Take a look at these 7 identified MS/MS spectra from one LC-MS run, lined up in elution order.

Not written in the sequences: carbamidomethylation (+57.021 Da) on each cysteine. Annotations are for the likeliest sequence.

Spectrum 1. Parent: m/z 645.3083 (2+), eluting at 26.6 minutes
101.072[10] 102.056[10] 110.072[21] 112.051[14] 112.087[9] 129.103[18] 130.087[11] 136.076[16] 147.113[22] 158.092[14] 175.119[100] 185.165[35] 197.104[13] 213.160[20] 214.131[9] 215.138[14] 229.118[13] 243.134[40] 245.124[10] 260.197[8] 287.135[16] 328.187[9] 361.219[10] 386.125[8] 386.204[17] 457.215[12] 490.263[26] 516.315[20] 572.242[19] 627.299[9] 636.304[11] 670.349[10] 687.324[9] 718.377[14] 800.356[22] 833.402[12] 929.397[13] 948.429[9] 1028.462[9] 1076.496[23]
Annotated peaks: 175.119 = y1 +R; 361.219 = y3 +VS; 490.263 = y4 +E; 718.377 = y6 +ID; 833.402 = y7 +D; 948.429 = y8 +D; 1076.496 = y9 +Q; 214.131 = b2 +GR; 457.215 = b4 +QD; 572.242 = b5 +D; 800.356 = b7 +ID; 929.397 = b8 +E; 1028.462 = b9 +V; 158.092 = y1-NH3; 245.124 = y2-NH3; 197.104 = b2-NH3; 636.304 = p-H2O 2+; 229.118 = internal DI; 101.072 = immonium Q; 102.056 = immonium E; 112.087 = immonium R-NH3
Peptide call: GRQDDIDEVSR (99%)
Backbone bonds with an ion: 8 of 10; From protein: Calponin-homology (CH) domain-containing protein (fln-2, D0VWL6); Position in protein: 1596-1606; Stretches of unproven order: G1-R2, I6-D7

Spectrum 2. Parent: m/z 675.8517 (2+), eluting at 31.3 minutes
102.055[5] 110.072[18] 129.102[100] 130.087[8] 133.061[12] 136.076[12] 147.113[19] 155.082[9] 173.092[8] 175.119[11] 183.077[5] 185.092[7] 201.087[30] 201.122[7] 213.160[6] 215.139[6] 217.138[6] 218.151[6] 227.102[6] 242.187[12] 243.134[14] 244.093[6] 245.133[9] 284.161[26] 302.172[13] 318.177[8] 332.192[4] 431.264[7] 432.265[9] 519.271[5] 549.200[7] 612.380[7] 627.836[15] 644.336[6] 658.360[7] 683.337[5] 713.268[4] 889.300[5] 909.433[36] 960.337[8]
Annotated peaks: 147.113 = y1 +K; 218.151 = y2 +A; 332.192 = y3 +N; 683.337 = y6 +YST; 909.433 = y8 +PE; 519.271 = y9 2+ +K; 201.087 = b2 +EA; 129.102 = y1-H2O; 130.087 = y1-NH3; 201.122 = y2-NH3; 183.077 = b2-H2O; 102.055 = a1; 173.092 = a2; 136.076 = immonium Y
Peptide call: EALKPEYSTNAK (99%)
Backbone bonds with an ion: 7 of 11; From protein: Putative UDP-glucuronosyltransferase ugt-60 (ugt-60, P34317); Position in protein: 433-444; Stretches of unproven order: E1-A2, P5-E6, Y7-T9

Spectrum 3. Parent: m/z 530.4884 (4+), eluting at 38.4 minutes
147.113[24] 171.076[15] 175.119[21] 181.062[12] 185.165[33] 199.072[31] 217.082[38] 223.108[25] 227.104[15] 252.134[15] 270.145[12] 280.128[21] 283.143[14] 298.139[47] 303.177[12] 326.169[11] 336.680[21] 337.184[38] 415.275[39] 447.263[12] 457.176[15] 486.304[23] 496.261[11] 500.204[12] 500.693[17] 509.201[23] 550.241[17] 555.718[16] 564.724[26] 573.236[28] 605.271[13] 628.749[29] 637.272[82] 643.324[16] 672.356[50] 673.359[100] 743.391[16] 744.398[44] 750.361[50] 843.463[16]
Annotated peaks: 175.119 = y1 +R; 303.177 = y2 +Q; 550.241 = y4 +SC; 637.272 = y5 +S; 750.361 = y6 +L; 496.261 = y8 2+ +QI; 457.176 = b8 2+; 500.693 = b9 2+ +S; 564.724 = b10 2+ +Q; 628.749 = b11 2+ +Q; 555.718 = b10-H2O 2+; 223.108 = a2
Peptide call: SYDHHTDGSQQILSSCQR (99%)
Backbone bonds with an ion: 9 of 17; From protein: ERGIC-53-like protein (ile-1, G5EDE8); Position in protein: 158-175; Stretches of unproven order: S1-G8, S15-C16

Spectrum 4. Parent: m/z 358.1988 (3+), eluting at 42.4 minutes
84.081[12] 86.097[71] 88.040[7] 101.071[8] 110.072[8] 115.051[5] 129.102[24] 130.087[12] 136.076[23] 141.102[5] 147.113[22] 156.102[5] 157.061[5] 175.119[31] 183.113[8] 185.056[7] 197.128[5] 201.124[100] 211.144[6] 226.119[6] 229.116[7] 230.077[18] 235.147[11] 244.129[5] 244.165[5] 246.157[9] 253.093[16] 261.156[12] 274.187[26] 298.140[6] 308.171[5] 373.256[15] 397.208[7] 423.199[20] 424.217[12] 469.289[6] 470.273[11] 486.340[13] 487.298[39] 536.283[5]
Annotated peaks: 147.113 = y1 +K; 261.156 = y2 +N; 424.217 = y3 +Y; 308.171 = b3 +AVH; 423.199 = b4 +D; 536.283 = b5 +I; 129.102 = y1-H2O; 130.087 = y1-NH3; 244.129 = y2-NH3; 84.081 = immonium K-NH3; 86.097 = immonium L/I; 88.040 = immonium D; 110.072 = immonium H; 136.076 = immonium Y
Peptide call: AVHDILYNK (99%)
Backbone bonds with an ion: 6 of 8; From protein: UDP-glucuronosyltransferase (ugt-26, H2KYQ0); Position in protein: 433-441; Stretches of unproven order: A1-H3

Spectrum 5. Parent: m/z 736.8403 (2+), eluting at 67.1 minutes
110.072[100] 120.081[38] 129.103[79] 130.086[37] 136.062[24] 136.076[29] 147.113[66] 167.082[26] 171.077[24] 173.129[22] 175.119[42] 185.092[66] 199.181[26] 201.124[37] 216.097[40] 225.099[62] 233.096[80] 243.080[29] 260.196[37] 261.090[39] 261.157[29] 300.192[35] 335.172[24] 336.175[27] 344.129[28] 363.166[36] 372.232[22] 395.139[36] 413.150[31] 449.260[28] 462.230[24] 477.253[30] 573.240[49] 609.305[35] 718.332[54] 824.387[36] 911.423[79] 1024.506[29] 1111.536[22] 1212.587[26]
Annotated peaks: 147.113 = y1 +K; 261.157 = y2 +N; 462.230 = y4 +NS; 609.305 = y5 +F; 824.387 = y7 +SQ; 911.423 = y8 +S; 1024.506 = y9 +L; 1111.536 = y10 +S; 1212.587 = y11 +T; 261.090 = b2 +EM; 129.103 = y1-H2O; 130.086 = y1-NH3; 243.080 = b2-H2O; 344.129 = b3-H2O; 233.096 = a2; 363.166 = internal SQF; 120.081 = immonium F
Peptide call: EMTSLSSQFNSNK (99%)
Backbone bonds with an ion: 9 of 12; From protein: STI1 domain-containing protein (lsy-22, Q93616); Position in protein: 13-25; Stretches of unproven order: E1-M2, S7-Q8, N10-S11

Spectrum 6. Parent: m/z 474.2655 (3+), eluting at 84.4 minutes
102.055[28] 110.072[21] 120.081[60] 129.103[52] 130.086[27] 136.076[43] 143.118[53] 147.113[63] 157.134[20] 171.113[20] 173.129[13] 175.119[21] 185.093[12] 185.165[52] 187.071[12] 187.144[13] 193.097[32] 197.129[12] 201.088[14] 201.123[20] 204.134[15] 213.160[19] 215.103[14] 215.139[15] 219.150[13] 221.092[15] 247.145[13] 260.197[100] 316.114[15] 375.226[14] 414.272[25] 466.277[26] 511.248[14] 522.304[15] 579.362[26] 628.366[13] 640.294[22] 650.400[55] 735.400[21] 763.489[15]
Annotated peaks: 147.113 = y1 +K; 466.277 = y3 +YR; 579.362 = y4 +I; 650.400 = y5 +A; 763.489 = y6 +I; 129.103 = y1-H2O; 130.086 = y1-NH3; 511.248 = b5-H2O; 640.294 = b6-H2O; 316.114 = internal DAE; 102.055 = immonium E; 136.076 = immonium Y
Peptide call: QTLDAEIAIYRK (90%)
Backbone bonds with an ion: 5 of 11; From protein: Intermediate filament protein ifa-1 (ifa-1, P90901); Position in protein: 402-413; Stretches of unproven order: Q1-E6, Y10-R11

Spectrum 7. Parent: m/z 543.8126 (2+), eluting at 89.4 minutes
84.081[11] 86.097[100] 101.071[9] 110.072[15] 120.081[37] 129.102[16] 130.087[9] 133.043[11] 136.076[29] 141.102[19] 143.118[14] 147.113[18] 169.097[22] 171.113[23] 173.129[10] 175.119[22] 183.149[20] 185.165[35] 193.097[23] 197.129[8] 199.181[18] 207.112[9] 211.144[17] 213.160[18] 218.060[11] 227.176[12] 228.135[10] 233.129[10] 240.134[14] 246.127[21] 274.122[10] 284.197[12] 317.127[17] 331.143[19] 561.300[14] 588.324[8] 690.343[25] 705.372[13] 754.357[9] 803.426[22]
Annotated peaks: 175.119 = y1 +R; 561.300 = y5; 690.343 = y6 +E; 803.426 = y7 +I; 171.113 = b2 +VA; 284.197 = b3 +I; 143.118 = a2; 86.097 = immonium L/I
Peptide call: VAIIEIESGR (99%)
Backbone bonds with an ion: 5 of 9; From protein: Very long-chain fatty acid transport protein (acs-22, Q18916); Position in protein: 97-106; Stretches of unproven order: V1-A2, I6-G9

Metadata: Species listed for the study: Caenorhabditis elegans and Homo sapiens. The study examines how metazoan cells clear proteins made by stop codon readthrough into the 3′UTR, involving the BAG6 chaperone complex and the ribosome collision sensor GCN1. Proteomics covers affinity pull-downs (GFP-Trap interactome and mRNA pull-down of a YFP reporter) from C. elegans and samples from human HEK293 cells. Peptides were produced with trypsin as the protease. Instrument and fragmentation method: Q Exactive HF, HCD.